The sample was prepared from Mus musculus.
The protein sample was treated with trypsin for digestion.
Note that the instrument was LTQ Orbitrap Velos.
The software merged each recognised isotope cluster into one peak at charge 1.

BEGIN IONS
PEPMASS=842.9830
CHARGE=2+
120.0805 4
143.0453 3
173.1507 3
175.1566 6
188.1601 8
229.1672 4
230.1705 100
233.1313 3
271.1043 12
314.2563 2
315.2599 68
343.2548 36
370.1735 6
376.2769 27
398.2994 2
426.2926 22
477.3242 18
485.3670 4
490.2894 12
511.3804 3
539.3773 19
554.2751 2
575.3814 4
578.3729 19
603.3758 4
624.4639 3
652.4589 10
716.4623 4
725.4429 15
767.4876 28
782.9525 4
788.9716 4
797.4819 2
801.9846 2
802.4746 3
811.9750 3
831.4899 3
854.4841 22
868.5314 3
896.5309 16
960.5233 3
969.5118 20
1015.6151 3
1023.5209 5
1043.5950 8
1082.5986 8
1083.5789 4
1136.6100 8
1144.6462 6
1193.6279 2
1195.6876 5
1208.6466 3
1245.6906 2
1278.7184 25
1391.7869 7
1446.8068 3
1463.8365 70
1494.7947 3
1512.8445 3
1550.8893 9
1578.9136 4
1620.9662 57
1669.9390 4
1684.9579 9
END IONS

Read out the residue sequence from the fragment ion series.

The neutral mass of the precursor (m/z 842.9830, 2+) is 1683.951 Da.

y fragments, read from the C-terminus, starting with one water and one proton (19.018):
y1 376.2769: +357.2591 = K(+229.16)
y2 477.3242: +101.0473 = T
y3 578.3729: +101.0487 = T
y4 725.4429: +147.0700 = F
y5 854.4841: +129.0412 = E
y6 969.5118: +115.0277 = D
y7 1082.5986: +113.0868 = L/I
y8 1195.6876: +113.0890 = L/I
Gap from the last y ion to MH+: 489.27 = a gap that may be L/I + M(+15.99), or P + Y, after taking off the terminal +229.16 (this step gives no order)

Beginning at a proton (1.007), read the b ions from the N-terminus:
b1 343.2548: +342.2475 = L/I with the terminal +229.16
b2 490.2894: +147.0346 = M(+15.99)
b3 603.3758: +113.0864 = L/I
b4 716.4623: +113.0865 = L/I
b5 831.4899: +115.0276 = D
b6 960.5233: +129.0334 = E
b8 1208.6466: +248.1233 = a gap that may be F + T (this step gives no order)
From the end of the b ladder to the whole peptide (MH+, less water): 458.30 = a gap that may be K(+229.16) + T (this step gives no order)

This spectrum was matched to (tmt)-IM(ox)LLDEFTTK(tmt), which has a computed mass of 1683.952 Da. The mass differences alone cannot distinguish L from I.

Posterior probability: 99%
Peak assignments: F immonium (120.0805), cleaved tag (230.1705), a1 (315.2599), b1 (343.2548), y1 (376.2769), b2-CH4SO (426.2926), y2 (477.3242), b2 (490.2894), b3-CH4SO (539.3773), a3 (575.3814), y3 (578.3729), b3 (603.3758), b4-CH4SO (652.4589), b4 (716.4623), y4 (725.4429), b5-CH4SO (767.4876), b5 (831.4899), y5 (854.4841), b6-CH4SO (896.5309), b6 (960.5233), y6 (969.5118), b7-CH4SO (1043.5950), y7 (1082.5986), b8-CH4SO (1144.6462), y8 (1195.6876), b8 (1208.6466), b9-CH4SO (1245.6906), y9-CH4SO (1278.7184), p (1684.9579)